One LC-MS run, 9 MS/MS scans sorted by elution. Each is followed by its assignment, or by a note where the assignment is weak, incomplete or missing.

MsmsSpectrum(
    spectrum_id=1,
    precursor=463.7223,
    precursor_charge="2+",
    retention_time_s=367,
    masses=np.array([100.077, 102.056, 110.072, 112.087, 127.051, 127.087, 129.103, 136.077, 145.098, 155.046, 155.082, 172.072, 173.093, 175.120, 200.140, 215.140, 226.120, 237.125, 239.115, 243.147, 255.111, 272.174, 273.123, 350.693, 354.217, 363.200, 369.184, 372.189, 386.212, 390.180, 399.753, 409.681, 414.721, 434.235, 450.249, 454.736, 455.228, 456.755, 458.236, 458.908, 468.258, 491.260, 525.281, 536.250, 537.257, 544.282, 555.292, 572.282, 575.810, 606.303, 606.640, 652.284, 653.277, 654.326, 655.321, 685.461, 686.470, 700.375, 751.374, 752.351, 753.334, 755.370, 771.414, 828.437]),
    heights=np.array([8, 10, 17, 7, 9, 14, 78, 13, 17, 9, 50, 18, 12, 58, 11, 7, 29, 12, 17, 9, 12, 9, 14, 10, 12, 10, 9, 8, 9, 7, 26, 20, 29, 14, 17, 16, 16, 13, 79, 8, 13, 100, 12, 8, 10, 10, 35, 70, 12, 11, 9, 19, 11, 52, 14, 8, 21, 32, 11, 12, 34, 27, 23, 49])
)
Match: GNTYGATSR, probability 99%
Modifications: none
Chemical formula: C37H59N13O15
Calculated mass: 925.4254 Da
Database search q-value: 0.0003
Fragment ions:
- 112.087: immonium R-17
- 136.077: immonium Y
- 155.046: b2-17
- 172.072: b2
- 175.120: y1
- 237.125: y5-18^2
- 255.111: b3-18
- 273.123: b3
- 363.200: y3
- 369.184: y7-18^2
- 434.235: y4
- 491.260: y5
- 654.326: y6
- 755.370: y7

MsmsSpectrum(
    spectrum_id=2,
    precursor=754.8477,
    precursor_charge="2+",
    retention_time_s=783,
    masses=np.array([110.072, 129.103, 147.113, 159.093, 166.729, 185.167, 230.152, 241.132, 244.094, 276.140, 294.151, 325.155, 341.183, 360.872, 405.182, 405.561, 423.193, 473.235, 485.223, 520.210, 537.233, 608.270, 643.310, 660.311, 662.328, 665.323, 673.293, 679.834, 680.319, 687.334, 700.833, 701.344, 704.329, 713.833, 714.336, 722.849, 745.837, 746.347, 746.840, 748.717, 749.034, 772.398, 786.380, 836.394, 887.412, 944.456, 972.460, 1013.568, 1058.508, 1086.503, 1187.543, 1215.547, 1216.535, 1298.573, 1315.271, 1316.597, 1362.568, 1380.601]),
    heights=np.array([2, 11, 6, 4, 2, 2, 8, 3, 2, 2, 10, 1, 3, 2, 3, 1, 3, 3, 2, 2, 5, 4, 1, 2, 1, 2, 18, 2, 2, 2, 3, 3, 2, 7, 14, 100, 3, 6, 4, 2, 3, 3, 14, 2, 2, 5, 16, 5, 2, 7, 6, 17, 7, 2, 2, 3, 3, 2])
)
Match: TREGNDLWNEM[+15.9949]K, probability 99%
Modifications: oxidation on M11
Chemical formula: C62H97N19O23S
Calculated mass: 1507.6725 Da
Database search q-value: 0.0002
Fragment ions:
- 129.103: y1-18
- 147.113: y1
- 159.093: immonium W
- 230.152: y2-64
- 241.132: b2-17
- 276.140: y2-18
- 294.151: y2
- 405.182: y3-18
- 423.193: y3
- 473.235: y4-64
- 520.210: y4-17
- 537.233: y4
- 608.270: b10^2
- 673.293: b6
- 704.329: y11^2
- 722.849: p-64^2
- 745.837: p-18^2
- 772.398: y6-64
- 786.380: b7
- 836.394: y6
- 972.460: b8
- 1058.508: a9
- 1086.503: b9
- 1187.543: a10
- 1215.547: b10
- 1362.568: b11

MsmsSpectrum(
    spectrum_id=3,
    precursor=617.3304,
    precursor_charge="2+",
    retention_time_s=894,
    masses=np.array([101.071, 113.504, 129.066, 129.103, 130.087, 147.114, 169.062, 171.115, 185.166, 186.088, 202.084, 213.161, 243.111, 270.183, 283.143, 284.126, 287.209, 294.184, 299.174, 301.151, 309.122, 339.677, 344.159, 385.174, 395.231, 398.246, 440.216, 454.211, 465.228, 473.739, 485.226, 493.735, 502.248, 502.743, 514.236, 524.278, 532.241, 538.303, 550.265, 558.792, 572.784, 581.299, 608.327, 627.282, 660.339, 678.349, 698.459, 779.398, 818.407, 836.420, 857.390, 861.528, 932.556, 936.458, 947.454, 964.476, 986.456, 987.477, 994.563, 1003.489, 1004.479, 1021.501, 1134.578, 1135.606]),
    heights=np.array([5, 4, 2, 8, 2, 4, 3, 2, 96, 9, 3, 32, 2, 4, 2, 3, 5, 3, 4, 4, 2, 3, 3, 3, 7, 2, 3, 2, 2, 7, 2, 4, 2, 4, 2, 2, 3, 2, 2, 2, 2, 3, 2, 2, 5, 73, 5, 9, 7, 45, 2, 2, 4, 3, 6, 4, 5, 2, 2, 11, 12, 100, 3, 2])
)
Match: VIGQGTPGETFK, probability 99%
Modifications: none
Chemical formula: C55H88N14O18
Calculated mass: 1232.6401 Da
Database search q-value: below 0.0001
Fragment ions:
- 101.071: immonium Q
- 129.103: y1-18
- 130.087: y1-17
- 147.114: y1
- 171.115: IG internal
- 185.166: a2
- 186.088: GQ internal
- 213.161: b2
- 243.111: GQG internal
- 270.183: b3
- 284.126: PGE internal
- 294.184: y2
- 299.174: IGQ internal
- 339.677: y6^2
- 344.159: GQGT internal
- 385.174: TPGE internal
- 395.231: y3
- 398.246: b4
- 473.739: y9-18^2
- 502.248: y10-18^2
- 502.743: y10-17^2
- 524.278: y4
- 532.241: PGETF internal
- 538.303: b6-18
- 558.792: y11-18^2
- 581.299: y5
- 608.327: p-18^2
- 660.339: y6-18
- 678.349: y6
- 779.398: y7
- 818.407: y8-18
- 836.420: y8
- 947.454: y9-17
- 964.476: y9
- 1003.489: y10-18
- 1004.479: y10-17
- 1021.501: y10
- 1134.578: y11

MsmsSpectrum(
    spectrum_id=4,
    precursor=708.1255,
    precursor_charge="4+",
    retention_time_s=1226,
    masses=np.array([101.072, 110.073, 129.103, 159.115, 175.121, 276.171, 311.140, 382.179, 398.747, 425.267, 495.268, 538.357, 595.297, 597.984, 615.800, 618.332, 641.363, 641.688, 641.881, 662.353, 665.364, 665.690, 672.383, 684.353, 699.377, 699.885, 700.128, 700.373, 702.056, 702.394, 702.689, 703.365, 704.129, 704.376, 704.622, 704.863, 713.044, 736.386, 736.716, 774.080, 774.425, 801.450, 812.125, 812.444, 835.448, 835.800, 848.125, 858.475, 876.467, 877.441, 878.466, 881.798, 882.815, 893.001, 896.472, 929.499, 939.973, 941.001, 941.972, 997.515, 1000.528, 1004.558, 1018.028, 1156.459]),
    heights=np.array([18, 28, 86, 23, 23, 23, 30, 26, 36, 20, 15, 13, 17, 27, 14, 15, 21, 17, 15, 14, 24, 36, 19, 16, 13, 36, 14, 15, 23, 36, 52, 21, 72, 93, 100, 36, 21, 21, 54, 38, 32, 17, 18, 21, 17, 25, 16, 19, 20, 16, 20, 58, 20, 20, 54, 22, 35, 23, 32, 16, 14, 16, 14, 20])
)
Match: SVTADRVFTHDGYVLEKDGRPIPTR, probability 90%
Modifications: none
Chemical formula: C124H197N37O39
Calculated mass: 2828.4569 Da
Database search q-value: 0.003
Fragment ions:
- 110.073: immonium H
- 159.115: a2
- 175.121: y1
- 276.171: y2
- 398.747: y7^2
- 618.332: y16^3
- 641.363: y11^2
- 848.125: y22^3
- 858.475: y15^2
- 876.467: b8
- 881.798: y23^3

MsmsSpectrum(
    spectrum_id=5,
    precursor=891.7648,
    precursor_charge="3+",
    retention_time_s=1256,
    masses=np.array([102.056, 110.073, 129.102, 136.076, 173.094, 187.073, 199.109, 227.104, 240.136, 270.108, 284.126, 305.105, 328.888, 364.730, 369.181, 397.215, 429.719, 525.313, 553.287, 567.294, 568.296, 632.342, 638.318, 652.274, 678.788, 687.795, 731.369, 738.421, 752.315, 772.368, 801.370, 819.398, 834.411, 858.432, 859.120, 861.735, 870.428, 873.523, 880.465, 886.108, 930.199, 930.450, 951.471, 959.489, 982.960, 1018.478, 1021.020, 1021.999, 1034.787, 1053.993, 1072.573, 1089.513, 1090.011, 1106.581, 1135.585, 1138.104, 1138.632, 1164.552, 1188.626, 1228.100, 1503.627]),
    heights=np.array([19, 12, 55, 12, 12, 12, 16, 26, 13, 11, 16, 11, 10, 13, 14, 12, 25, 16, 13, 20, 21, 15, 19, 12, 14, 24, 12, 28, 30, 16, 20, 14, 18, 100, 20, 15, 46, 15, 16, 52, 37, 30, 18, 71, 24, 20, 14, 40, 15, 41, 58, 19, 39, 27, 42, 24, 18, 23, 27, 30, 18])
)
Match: TAVSHAAAGADM[+15.9949]VAPSDMMDGRVGAIR, probability 70%; or TAVSHAAAGADMVAPSDM[+15.9949]MDGRVGAIR, probability 10%; or TAVSHAAAGADMVAPSDMM[+15.9949]DGRVGAIR, probability 10%
Fragment ions, assuming the first:
- 110.073: immonium H
- 173.094: b2
- 364.730: y7^2
- 553.287: y10^2
- 567.294: b6
- 638.318: b7
- 819.398: b10-18
- 870.428: p-64^3
- 982.960: y19^2
- 1018.478: y20^2
- 1021.999: y21-64^2
- 1053.993: y21^2
- 1089.513: y22^2
- 1090.011: y22^2 13C
Probably co-isolated: SKESADGGEAAGGGEAEVLTPEEQLSR, charge 3, m/z 892.09; its peaks: y5 632.342, y7 858.432, y8 959.489, y9 1072.573, b17 1503.627

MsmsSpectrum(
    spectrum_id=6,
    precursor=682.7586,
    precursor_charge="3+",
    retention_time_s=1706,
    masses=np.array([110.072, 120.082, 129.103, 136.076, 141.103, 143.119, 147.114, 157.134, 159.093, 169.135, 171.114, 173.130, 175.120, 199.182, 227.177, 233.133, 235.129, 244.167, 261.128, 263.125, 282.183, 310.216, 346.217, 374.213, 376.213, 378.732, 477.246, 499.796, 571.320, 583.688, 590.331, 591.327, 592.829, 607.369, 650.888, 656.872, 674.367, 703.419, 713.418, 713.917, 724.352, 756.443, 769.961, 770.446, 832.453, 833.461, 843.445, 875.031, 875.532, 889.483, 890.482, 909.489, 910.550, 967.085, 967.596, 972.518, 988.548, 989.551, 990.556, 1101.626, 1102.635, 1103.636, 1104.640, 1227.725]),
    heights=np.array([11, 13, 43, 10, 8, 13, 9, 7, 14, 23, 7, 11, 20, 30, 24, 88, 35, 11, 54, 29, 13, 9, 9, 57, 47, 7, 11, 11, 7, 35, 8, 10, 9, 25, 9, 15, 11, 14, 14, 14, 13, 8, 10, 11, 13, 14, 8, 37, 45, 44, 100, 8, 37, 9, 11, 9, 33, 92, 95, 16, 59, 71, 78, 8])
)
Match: IIAPLLLKADLEPQTVRR, probability 90%
Modifications: none
Chemical formula: C93H164N26O25
Calculated mass: 2045.2361 Da
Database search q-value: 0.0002
Fragment ions:
- 175.120: y1
- 199.182: a2
- 227.177: b2
- 378.732: y6^2
- 499.796: y8^2
- 583.688: y15^3
- 592.829: y10^2
- 607.369: y16^3
- 656.872: y11^2
- 713.418: y12^2
- 713.917: y12^2 13C
- 769.961: y13^2
- 875.031: y15^2
- 875.532: y15^2 13C
- 910.550: y16^2
- 967.085: y17^2

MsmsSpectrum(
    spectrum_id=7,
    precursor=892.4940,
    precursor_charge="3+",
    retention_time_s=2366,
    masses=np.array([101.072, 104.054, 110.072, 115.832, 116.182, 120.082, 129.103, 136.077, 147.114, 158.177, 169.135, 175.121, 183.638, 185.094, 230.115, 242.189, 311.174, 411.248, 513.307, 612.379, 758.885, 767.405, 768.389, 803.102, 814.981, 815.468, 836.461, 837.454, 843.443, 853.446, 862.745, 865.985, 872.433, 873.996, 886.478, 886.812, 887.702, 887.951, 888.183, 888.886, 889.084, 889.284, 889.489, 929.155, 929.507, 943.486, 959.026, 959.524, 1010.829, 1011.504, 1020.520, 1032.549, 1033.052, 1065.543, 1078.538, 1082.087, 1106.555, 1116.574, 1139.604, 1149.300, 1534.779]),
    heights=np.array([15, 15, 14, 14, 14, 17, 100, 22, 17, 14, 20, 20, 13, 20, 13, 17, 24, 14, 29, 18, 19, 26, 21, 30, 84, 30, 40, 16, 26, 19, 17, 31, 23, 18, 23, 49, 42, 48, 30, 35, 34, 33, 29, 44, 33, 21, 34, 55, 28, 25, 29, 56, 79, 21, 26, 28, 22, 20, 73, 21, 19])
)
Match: VGLKDVFGESGRPQELLEKFGLTR, probability 90%
Modifications: none
Chemical formula: C120H195N33O36
Calculated mass: 2674.4442 Da
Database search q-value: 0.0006
Fragment ions:
- 101.072: immonium Q
- 120.082: immonium F
- 129.103: a2
- 175.121: y1
- 242.189: a3
- 513.307: b5
- 612.379: b6
- 865.985: y15^2
- 886.478: p-18^3
- 886.812: p-17^3
- 959.026: y17^2
- 959.524: y17^2 13C
- 1032.549: b10
- 1033.052: b19-18^2
- 1082.087: y19^2
- 1139.604: y20^2

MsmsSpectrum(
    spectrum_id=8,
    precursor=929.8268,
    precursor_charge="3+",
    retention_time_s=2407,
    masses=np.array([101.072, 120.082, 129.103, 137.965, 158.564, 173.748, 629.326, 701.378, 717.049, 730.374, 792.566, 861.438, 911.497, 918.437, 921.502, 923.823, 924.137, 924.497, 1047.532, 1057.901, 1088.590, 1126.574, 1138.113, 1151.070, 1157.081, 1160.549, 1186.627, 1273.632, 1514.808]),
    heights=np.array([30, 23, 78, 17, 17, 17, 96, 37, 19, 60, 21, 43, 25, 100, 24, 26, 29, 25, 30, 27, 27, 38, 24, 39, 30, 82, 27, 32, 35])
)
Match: FKLTDQQIGGLEALINQGMTPQDAAK, probability 90%
Modifications: none
Chemical formula: C121H199N33O40S
Calculated mass: 2786.4273 Da
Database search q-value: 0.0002
Fragment ions:
- 101.072: immonium Q
- 120.082: immonium F
- 129.103: y1-18
- 629.326: y6
- 701.378: b13^2
- 730.374: y7
- 861.438: b7
- 918.437: y9
- 923.823: p-18^3
- 924.137: p-17^3
- 1088.590: b10
- 1160.549: y11
- 1273.632: y12
- 1514.808: b14

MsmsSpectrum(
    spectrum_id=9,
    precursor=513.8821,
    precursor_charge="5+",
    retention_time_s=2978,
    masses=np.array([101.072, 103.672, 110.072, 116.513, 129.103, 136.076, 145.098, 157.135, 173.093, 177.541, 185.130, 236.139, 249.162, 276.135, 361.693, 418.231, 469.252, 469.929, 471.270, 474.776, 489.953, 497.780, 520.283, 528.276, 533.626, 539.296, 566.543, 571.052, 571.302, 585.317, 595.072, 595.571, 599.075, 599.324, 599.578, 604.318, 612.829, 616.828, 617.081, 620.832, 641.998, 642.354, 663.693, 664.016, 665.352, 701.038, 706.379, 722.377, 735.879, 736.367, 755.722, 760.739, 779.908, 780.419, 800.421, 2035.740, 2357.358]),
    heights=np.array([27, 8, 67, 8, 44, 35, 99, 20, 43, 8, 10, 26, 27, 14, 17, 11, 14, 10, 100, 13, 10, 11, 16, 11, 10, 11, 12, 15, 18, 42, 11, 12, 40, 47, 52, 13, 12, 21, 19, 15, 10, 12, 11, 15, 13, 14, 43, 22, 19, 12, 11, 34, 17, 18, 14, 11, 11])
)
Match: TAIYKDFKKTEYELLHNPQAR, probability 90%
Modifications: none
Chemical formula: C117H181N31O34
Calculated mass: 2564.3387 Da
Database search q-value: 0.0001
Fragment ions:
- 101.072: immonium Q
- 110.072: immonium H
- 136.076: immonium Y
- 145.098: a2
- 157.135: AI-28 internal
- 173.093: b2
- 185.130: AI internal
- 236.139: y4^2
- 361.693: y6^2
- 418.231: y7^2
- 471.270: y4
- 474.776: y8^2
- 520.283: IYKD internal
- 533.626: y13^3
- 539.296: y9^2
- 585.317: y5
- 620.832: y10^2
- 663.693: y16^3
- 706.379: y17^3
- 722.377: y6
- 735.879: y12^2
- 760.739: y18^3
- 800.421: b13-18^2

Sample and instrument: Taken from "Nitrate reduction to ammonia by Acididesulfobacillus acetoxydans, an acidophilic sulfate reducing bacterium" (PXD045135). The sample was prepared from Acididesulfobacillus acetoxydans. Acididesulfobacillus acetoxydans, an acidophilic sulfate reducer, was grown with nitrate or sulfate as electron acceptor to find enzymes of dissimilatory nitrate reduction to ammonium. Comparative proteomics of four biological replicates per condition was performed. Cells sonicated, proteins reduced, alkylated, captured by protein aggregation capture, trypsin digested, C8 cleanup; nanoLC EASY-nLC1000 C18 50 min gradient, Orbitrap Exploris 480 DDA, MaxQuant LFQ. The sample: strain: DSM 29876; material: cells; medium: anoxic basal medium with glycerol and yeast extract; time: mid-exponential phase; treatment: sulfate as electron acceptor (20 mM sulfate). The proteins underwent trypsin digestion. The instrument in this experiment was Orbitrap Exploris 480; ions were fragmented by HCD.